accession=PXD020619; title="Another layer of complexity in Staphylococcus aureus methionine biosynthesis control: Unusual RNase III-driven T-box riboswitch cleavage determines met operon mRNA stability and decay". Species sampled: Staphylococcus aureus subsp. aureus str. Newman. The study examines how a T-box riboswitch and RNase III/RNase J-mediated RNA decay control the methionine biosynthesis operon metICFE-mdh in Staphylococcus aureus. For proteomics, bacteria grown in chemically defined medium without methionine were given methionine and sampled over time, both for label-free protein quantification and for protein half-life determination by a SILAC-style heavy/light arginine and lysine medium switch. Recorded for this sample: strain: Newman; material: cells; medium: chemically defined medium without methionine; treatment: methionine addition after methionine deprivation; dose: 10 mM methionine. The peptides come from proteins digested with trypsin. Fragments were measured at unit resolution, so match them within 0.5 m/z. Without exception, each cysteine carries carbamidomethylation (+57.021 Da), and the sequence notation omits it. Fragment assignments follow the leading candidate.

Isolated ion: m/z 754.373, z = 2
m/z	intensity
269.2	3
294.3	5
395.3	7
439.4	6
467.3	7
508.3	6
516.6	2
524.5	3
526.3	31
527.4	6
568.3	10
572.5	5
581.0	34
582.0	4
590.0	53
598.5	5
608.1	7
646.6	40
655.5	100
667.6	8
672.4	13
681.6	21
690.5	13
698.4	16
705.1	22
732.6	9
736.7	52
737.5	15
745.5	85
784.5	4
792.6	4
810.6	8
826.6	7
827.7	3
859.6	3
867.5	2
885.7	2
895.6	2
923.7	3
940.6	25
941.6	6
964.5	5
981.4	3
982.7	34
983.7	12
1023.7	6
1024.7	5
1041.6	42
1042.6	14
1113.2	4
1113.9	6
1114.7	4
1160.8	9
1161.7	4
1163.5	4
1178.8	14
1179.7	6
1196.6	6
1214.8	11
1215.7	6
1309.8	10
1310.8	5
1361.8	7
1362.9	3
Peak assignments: y2 +FK 294.3 | y3 +T 395.3 | y4 +M 526.3 | y6 +GD 698.4 | y7 +K 826.6 | y8 +N 940.6 | y9 +T 1041.6 | y10 +H 1178.8 | y10++ 590.0 | y11 +M 1309.8 | y11++ 655.5 | y12++ +V 705.1 | b4 467.3 | b5 +T 568.3 | b7 +NK 810.6 | b8 +G 867.5 | b9 +D 982.7 | b10 +M 1113.9 | b11 +T 1214.8 | b12 +F 1361.8 | y8-NH3 923.7 | y9-H2O 1023.7 | y10-H2O 1160.8 | y10-H2O++ 581.0 | y11-H2O++ 646.6 | b7-H2O 792.6 | b9-H2O 964.5 | b11-H2O 1196.6 | a4 439.4 | b12++ or y6-NH3 681.6 | precursor-H2O++ 745.5 | y4 M+1 527.4 | y7 M+1 827.7 | y8 M+1 941.6 | b9 M+1 983.7 | y9 M+1 1042.6 | b10 M+1 1114.7 | y10 M+1 1179.7 | b11 M+1 1215.7 | y11 M+1 1310.8 | b12 M+1 1362.9
Proposed peptide: VVMHTNKGDMTFK, probability 99%
PTMs: none
Formula: C65H106N18O19S2
Calculated mass: 1506.7323 Da
Organism: Staphylococcus aureus
Measured neutral mass: 1506.731 Da
Residues the ladder does not order: none